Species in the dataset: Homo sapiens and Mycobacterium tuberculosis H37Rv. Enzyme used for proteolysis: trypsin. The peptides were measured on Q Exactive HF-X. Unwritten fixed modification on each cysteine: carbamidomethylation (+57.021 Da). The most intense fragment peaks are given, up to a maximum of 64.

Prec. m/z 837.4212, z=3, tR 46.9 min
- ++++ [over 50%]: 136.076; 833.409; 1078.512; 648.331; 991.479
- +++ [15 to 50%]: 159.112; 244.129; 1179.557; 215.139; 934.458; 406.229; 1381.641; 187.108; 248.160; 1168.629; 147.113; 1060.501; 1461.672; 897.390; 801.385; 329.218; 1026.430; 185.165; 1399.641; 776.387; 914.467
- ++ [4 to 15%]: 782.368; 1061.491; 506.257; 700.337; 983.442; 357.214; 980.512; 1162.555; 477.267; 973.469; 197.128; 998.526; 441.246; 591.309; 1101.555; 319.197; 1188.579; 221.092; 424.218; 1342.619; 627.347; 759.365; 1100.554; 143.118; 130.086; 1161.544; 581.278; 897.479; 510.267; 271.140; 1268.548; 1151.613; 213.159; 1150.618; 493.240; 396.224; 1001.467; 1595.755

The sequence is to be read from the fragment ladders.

The 3+ precursor at m/z 837.4212 corresponds to a neutral mass of 2509.242 Da.

The y-ion series, read from the C-terminus, with a start of 19.018 (water plus a proton):
y1 147.113: +128.095 = K
y2 248.160: +101.047 = T
y3 319.197: +71.037 = A
y4 406.229: +87.032 = S
y5 477.267: +71.038 = A
y6 591.309: +114.042 = N
y7 648.331: +57.022 = G
y8 776.387: +128.056 = Q
y9 833.409: +57.022 = G
y10 934.458: +101.049 = T
y11 991.479: +57.021 = G
y12 1078.512: +87.033 = S
y13 1179.557: +101.045 = T
y14 1342.619: +163.062 = Y
y15 1399.641: +57.022 = G
Step from the final y ion to the whole peptide (MH+): 1110.61 = a gap, left open

From a start of one proton (1.007), the b ions read from the N-terminal end:
b2 187.108: +186.101 = a gap, perhaps S + V
b3 244.129: +57.021 = G
b4 357.214: +113.085 = L/I
b 627.347: +270.133 = a gap, perhaps N + R
b 897.479: +270.132 = a gap, perhaps N + R
b 998.526: +101.047 = T
b 1168.629: +170.103 = a gap, perhaps A + V, or G + L/I

From b 998.526, y 1399.641 and the neutral mass: 113.09 = L/I

Reading, N- to C-terminus: (186.101 Da)GL(270.133 Da)(270.132 Da)TLGYTSGTGQGNASATK (unresolved stretches are given as masses). I and L are not distinguished.

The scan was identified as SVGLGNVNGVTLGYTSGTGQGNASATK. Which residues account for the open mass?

Gap 186.101 -> SV (186.100)
Gap 270.133 -> GNV (270.133)
Gap 270.132 -> NGV (270.133)
Peptide mass: 2509.241 Da (calculated).

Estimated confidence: confident
Fragment annotation:
| m/z | ion |
|---|---|
| 130.09 | y1-17 |
| 136.08 | imm Y |
| 147.11 | y1 |
| 159.11 | a2 |
| 187.11 | b2 |
| 197.13 | internal TL-18 |
| 215.14 | internal TL |
| 221.09 | internal GY |
| 244.13 | b3 |
| 248.16 | y2 |
| 271.14 | internal GNV |
| 319.20 | y3 |
| 329.22 | a4 |
| 357.21 | b4 |
| 396.22 | b5-18 |
| 406.23 | y4 |
| 477.27 | y5 |
| 510.27 | b6-18 |
| 581.28 | y13-18^2+ |
| 591.31 | y6 |
| 627.35 | b7 |
| 648.33 | y7 |
| 759.37 | y8-17 |
| 776.39 | y8 |
| 833.41 | y9 |
| 897.48 | b10 |
| 934.46 | y10 |
| 973.47 | y11-18 |
| 980.51 | b11-18 |
| 991.48 | y11 |
| 998.53 | b11 |
| 1060.50 | y12-18 |
| 1061.49 | y12-17 |
| 1078.51 | y12 |
| 1150.62 | b13-18 |
| 1151.61 | b13-17 |
| 1161.54 | y13-18 |
| 1162.56 | y13-18 iso1 |
| 1168.63 | b13 |
| 1179.56 | y13 |
| 1342.62 | y14 |
| 1381.64 | y15-18 |
| 1399.64 | y15 |
| 1595.76 | y17-18 |
Apparently also in the isolation window: EIETYHNLLEGGQEDFESSGAGK/3 at m/z 837.38, with y6 506.26, y8 782.37, y9 897.39, y10 1026.43